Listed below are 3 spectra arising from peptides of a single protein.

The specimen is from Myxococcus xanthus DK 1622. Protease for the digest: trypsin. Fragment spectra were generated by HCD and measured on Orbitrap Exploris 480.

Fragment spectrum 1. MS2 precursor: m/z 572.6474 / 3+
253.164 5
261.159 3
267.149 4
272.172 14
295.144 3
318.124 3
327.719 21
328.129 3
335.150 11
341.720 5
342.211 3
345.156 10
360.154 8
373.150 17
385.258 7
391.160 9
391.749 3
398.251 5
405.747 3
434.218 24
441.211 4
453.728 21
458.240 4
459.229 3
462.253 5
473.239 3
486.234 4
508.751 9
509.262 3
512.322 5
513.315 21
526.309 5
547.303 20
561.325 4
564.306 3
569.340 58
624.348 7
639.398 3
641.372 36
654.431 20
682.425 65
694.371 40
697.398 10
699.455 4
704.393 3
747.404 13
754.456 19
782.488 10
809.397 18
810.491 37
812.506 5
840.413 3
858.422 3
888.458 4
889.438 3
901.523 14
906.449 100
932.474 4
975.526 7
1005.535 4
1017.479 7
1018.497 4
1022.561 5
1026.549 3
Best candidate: LREIGIQPDFLVC[+57.0215]R (confidence 99%)
Marked peaks: b2-NH3 (253.164), internal FL (261.159), y2-NH3 (318.124), y2 (335.150), b6++ (341.720), internal PDF (360.154), b7++ (405.747), y3 (434.218), y7++ (453.728), internal PDFL (473.239), y8-H2O++ (508.751), b4 (512.322), y4 (547.303), b5 (569.340), a6 (654.431), b6 (682.425), y5 (694.371), y6 (809.397), y7 (906.449), b9-NH3 (1005.535), y8-NH3 (1017.479), b9 (1022.561)
Probable co-eluting peptide: DVVKEGETIWVSVEK, charge 3, m/z 573.31; its peaks: y4 (462.253), y5 (561.325), y6 (747.404), b8 (858.422)

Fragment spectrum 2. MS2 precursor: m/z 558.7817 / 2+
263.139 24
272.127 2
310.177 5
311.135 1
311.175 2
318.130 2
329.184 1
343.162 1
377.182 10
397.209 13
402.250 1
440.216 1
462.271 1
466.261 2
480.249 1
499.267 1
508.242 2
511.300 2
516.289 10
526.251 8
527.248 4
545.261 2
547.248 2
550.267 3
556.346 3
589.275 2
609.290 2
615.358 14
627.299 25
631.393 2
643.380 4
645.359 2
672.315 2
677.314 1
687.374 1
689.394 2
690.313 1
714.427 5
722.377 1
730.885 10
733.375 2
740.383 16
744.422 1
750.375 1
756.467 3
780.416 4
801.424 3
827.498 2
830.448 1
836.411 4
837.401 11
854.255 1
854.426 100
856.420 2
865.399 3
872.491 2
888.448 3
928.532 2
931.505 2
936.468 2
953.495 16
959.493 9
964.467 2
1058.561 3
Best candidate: YVNLTESYK (confidence 99%)
Marked peaks: b2 (263.139), y2 (310.177), internal TES (318.130), internal NLT (329.184), b3 (377.182), y3 (397.209), y4-H2O (508.242), y4 (526.251), parent-NH3++ (550.267), y5-H2O (609.290), y5 (627.299), y6-H2O (722.377), y6 (740.383), y7-H2O (836.411), y7-NH3 (837.401), y7 (854.426), y8-NH3 (936.468), y8 (953.495)

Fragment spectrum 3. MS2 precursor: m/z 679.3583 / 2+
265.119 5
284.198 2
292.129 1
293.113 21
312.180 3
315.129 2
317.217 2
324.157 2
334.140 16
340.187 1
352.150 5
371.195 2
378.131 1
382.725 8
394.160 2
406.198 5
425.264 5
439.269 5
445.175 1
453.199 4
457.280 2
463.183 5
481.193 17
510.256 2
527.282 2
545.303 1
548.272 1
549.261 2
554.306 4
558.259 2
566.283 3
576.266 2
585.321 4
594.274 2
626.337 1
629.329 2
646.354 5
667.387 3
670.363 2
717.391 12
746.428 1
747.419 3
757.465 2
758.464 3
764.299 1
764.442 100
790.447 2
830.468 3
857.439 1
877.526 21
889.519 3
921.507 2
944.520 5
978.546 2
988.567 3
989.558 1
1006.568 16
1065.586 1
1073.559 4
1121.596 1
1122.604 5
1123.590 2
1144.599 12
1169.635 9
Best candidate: STYELPLELHR (confidence 99%)
Marked peaks: internal TY (265.119), internal YE (293.113), y2 (312.180), a3 (324.157), b3-H2O (334.140), internal ELP (340.187), b3 (352.150), y6++ (382.725), internal TYE (394.160), internal YEL (406.198), y3 (425.264), y7++ (439.269), a4 (453.199), b4-H2O (463.183), b4 (481.193), y4 (554.306), a5 (566.283), b5-H2O (576.266), y9++ (585.321), b5 (594.274), y5 (667.387), y6-H2O (746.428), y6-NH3 (747.419), y6 (764.442), y7 (877.526), y8-H2O (988.567), y8 (1006.568), y9 (1169.635)

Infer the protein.
CTP synthase (pyrG, Q1DDB7).

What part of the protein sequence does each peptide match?
LREIGIQPDFLVCR (201-214), STYELPLELHR (246-256), YVNLTESYK (302-310).

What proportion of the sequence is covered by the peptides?
34 of its 546 residues (6%).